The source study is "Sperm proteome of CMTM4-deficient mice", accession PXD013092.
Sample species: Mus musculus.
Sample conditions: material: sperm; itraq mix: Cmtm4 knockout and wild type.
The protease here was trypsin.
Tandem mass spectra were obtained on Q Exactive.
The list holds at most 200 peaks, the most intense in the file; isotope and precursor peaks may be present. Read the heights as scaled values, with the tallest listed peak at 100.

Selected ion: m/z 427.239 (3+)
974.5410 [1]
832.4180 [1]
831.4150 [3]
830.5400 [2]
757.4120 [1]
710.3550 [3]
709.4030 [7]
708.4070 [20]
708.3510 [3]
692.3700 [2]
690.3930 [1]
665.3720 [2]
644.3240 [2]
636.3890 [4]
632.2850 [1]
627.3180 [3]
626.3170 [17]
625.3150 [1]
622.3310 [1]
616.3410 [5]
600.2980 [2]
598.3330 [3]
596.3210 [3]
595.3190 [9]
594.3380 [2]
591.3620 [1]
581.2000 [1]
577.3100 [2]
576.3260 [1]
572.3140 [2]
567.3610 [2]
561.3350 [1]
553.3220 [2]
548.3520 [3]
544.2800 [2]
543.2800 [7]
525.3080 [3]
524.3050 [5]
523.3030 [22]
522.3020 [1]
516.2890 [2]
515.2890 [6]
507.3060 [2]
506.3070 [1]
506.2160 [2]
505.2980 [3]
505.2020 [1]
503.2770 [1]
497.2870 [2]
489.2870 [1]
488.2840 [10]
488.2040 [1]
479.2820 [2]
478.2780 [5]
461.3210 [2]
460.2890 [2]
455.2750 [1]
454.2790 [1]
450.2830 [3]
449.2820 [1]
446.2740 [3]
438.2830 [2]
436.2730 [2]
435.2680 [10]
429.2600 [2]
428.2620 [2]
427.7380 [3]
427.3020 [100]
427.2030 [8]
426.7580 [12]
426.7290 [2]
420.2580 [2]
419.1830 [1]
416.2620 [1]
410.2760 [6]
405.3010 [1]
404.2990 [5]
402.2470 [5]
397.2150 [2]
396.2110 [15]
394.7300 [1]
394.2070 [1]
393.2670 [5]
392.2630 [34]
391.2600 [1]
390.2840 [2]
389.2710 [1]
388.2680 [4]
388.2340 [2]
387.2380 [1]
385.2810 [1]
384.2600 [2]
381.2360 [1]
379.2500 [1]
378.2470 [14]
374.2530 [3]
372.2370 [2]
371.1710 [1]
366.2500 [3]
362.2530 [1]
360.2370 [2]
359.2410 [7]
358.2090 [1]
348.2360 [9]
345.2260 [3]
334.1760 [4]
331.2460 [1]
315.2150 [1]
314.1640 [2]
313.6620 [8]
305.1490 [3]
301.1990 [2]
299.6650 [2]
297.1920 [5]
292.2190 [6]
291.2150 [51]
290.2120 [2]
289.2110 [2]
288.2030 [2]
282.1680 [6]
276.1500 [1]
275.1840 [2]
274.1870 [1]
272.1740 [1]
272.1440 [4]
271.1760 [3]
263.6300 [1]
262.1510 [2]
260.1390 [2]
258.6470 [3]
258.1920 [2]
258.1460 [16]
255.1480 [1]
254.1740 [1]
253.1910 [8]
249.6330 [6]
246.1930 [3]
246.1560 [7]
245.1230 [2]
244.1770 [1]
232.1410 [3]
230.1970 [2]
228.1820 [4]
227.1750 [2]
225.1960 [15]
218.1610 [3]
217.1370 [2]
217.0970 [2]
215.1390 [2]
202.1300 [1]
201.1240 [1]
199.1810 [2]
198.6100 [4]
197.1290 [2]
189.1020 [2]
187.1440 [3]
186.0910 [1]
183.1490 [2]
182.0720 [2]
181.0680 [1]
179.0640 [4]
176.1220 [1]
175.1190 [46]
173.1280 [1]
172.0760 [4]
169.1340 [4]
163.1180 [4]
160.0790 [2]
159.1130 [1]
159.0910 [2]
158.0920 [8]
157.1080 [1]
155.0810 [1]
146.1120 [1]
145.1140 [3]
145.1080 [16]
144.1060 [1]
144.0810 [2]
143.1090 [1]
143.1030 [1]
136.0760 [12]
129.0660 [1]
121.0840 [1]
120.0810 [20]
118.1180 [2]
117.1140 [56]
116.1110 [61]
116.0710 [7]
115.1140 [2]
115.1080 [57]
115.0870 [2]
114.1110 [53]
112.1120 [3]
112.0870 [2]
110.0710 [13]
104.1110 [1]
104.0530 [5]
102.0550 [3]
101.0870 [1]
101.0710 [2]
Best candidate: [+144.1021]-HNFTIMTK[+144.1021] - 99%
Mods: an iTRAQ 4-plex tag on the N-terminus and an iTRAQ 4-plex tag on K8
Elemental formula: C52[13C]6H94N14[15N]2O14S
Monoisotopic mass: 1278.6998 Da
Backbone bonds with an ion: 7 of 7
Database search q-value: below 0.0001
Measured neutral mass: 1278.695 Da
Explained peaks:
- y(1), 291.22
- y(2), 392.26
- y(3), 523.30
- y(4), 636.39
- b(1), 282.17
- b(2), 396.21
- b(2)^2, 198.61
- b(3), 543.28
- b(3)^2, 272.14
- b(4), 644.32
- b(5), 757.41
- y(1)-17, 274.19
- y(2)-18, 374.25
- y(3)-18, 505.30
- b(3)-17^2, 263.63
- b(4)-18, 626.32
- b(4)-18^2, 313.66
- a(1), 254.17
- a(3), 515.29
- Imm-M, 104.05
- Imm-H, 110.07
- Imm-F, 120.08
- tag ion, 145.11
- tag reporter, 114.11
- tag reporter, 115.11
- tag reporter, 115.11
- tag reporter, 116.11
- tag reporter, 117.11
- tag reporter M+1, 118.12
- Imm-F M+1, 121.08
- tag ion M+1, 146.11
- y(1) M+1, 292.22
- b(4)-18^2 M+1, 314.16
- y(2) M+1, 393.27
- b(2) M+1, 397.22
- a(3) M+1, 516.29
- y(3) M+1, 524.31
- y(3) M+2, 525.31
- b(3) M+1, 544.28
- b(4)-18 M+1, 627.32